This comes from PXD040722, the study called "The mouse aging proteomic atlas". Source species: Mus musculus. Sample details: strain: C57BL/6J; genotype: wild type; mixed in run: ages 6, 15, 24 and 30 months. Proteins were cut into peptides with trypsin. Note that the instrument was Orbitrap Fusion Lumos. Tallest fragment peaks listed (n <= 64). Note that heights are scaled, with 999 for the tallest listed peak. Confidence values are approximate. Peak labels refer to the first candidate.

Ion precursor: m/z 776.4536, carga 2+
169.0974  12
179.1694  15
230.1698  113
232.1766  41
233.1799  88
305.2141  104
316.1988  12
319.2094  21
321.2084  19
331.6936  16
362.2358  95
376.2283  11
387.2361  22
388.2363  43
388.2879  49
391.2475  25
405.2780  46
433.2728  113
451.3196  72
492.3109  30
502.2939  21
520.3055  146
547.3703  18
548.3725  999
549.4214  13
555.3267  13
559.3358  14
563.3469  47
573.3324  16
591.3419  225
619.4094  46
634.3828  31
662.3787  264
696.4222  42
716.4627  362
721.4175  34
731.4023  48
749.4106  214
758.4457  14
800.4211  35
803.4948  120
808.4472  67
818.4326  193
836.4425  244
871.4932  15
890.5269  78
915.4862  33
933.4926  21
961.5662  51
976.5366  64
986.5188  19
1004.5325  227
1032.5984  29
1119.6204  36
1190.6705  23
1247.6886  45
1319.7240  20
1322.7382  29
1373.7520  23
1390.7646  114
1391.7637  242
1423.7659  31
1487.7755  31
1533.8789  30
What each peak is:
y1 +K(+304.21) 451.3196
y2 +P 548.3725
y3 +A 619.4094
y4 +P 716.4627
y5 +S 803.4948
y6 +S 890.5269
y7 +A 961.5662
y8 +A 1032.5984
y10 +AS 1190.6705
b1 +(+304.21)-G 362.2358
b2 +A 433.2728
b3 +S 520.3055
b4 +A 591.3419
b5 +A 662.3787
b6 +S 749.4106
b7 +S 836.4425
b8 +P 933.4926
b9 +A 1004.5325
b3-H2O 502.2939
b4-H2O 573.3324
b6-H2O 731.4023
b7-H2O 818.4326
b8-H2O 915.4862
b9-H2O 986.5188
a2 405.2780
a3 492.3109
a4 563.3469
a5 634.3828
a6 721.4175
a7 808.4472
a9 976.5366
internal PA 169.0974
intact tag 305.2141
Shortlist:
1) (+304.21)-GASAASSPAPK(+304.21) 0.99
Monoisotopic mass: 1550.8914 Da
Precursor mass error: +0.8 ppm
Intensity explained: 77%
Species: Mus musculus
Order not fixed by the main ion series: none